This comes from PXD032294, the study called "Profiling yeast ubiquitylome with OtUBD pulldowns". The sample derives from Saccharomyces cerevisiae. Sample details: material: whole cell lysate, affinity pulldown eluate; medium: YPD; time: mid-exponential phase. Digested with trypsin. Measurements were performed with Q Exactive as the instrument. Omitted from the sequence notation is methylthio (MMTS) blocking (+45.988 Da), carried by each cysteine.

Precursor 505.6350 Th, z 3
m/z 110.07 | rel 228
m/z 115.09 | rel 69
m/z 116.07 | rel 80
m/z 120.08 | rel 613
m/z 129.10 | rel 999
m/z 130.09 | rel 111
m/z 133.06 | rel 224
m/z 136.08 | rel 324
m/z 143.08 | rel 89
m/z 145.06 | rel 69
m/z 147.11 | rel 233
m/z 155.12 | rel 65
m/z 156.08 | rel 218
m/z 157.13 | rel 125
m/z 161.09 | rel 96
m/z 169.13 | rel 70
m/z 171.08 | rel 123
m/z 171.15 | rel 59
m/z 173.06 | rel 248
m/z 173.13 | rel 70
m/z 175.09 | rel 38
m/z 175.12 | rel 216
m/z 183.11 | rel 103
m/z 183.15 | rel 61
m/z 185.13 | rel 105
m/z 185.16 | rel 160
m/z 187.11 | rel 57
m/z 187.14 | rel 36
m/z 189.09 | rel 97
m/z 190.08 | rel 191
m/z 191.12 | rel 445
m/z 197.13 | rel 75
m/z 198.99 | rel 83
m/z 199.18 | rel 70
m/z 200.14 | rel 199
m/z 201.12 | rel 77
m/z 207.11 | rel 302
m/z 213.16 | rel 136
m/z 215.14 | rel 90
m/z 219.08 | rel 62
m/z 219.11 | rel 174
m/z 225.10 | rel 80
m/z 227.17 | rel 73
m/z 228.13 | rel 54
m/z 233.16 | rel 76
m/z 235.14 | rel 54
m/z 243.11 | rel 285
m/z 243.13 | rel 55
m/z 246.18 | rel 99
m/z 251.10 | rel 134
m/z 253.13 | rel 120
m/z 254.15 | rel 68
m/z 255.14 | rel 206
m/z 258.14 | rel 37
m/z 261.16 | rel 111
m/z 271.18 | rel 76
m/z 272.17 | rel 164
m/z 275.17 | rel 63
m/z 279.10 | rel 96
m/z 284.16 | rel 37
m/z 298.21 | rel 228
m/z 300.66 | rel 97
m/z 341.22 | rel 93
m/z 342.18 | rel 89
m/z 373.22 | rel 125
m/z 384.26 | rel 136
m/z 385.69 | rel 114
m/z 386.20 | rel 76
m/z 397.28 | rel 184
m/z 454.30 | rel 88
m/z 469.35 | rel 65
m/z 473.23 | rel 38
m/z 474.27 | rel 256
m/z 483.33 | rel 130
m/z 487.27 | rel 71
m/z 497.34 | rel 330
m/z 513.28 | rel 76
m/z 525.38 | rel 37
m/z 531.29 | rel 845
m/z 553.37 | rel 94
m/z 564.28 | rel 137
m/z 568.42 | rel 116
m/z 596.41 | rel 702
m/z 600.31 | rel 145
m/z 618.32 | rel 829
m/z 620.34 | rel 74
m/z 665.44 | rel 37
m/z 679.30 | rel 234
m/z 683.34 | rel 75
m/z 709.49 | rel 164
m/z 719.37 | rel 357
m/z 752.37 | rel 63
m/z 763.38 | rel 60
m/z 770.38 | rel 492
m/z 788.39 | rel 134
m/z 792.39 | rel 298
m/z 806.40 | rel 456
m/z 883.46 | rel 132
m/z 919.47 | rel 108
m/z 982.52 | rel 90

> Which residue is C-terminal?
Residue: arginine (R).

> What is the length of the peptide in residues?
15 residues.

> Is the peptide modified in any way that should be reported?
No, none.

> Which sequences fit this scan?
AKAIIVLSTSGTTPR - near certain, 99%

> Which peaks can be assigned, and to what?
[(175.12, "y1"), (272.17, "y2"), (373.22, "y3"), (474.27, "y4"), (531.29, "y5"), (618.32, "y6"), (719.37, "y7"), (806.40, "y8"), (919.47, "y9"), (200.14, "b2"), (271.18, "b3"), (384.26, "b4"), (497.34, "b5"), (596.41, "b6"), (709.49, "b7"), (255.14, "y2-NH3"), (513.28, "y5-H2O"), (600.31, "y6-H2O"), (300.66, "y6-H2O^2"), (788.39, "y8-H2O"), (183.11, "b2-NH3"), (254.15, "b3-NH3"), (469.35, "a5"), (568.42, "a6"), (298.21, "internal AII"), (397.28, "internal AIIV")]

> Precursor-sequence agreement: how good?
The calculated m/z comes out at 505.6349, for an error of +0.2 ppm.

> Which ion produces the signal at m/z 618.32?
m/z 618.32 corresponds to y6, i.e. the last 6 residues (SGTTPR), charge 1+.

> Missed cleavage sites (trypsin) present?
Uncut after K2; total 1.

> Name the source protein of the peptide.
Pyruvate kinase 1 (CDC19, P00549), residues 395 to 409.